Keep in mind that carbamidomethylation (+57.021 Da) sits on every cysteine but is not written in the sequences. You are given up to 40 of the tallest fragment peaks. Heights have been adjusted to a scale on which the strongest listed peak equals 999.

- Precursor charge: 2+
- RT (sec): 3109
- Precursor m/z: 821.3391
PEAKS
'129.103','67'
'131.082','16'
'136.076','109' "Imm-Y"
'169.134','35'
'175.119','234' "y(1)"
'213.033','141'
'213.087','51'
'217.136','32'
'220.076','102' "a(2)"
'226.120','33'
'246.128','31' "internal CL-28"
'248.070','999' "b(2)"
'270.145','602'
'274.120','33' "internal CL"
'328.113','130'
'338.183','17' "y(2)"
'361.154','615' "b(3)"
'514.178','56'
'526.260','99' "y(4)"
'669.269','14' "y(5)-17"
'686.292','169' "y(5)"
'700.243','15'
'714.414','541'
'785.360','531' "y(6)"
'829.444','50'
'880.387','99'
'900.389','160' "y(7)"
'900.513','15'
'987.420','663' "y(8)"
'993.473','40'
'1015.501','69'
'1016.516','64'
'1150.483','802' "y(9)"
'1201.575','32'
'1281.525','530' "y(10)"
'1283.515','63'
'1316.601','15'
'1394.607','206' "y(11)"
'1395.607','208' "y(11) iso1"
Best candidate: SCLMYSDVCSTYR
Estimated probability: 99%
Modified residues: only the fixed ones
Calculated monoisotopic mass: 1640.6633 Da
Precursor mass error: +0.2 ppm
Matched intensity: 72%
Cleavages seen: 10 of 12
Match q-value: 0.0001
Observed mass: 1640.664 Da
Residues the ladder does not order: S1-C2, S10-T11

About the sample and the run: The sample under study is from Arabidopsis thaliana. The study sought candidate interactors of post-Golgi Rab GTPases in Arabidopsis roots. GFP-tagged RAB-A5c, RAB-A2a and RAB-G3f were pulled down with anti-GFP beads from crosslinked microsomes, with untagged wild-type Col-0 plants as control, about three replicates per line. Interactor lists were ranked by comparing the proteomes. The sample: strain: Col-0; material: roots; treatment: naphthyl acetic acid; dose: 5 µM; time: 3 days after treatment (17 days growth); medium: 0.3x Murashige and Skoog, 1% sucrose, liquid; extract: anti-GFP co-immunoprecipitation of crosslinked microsomes. Digested with trypsin. Run on Q Exactive.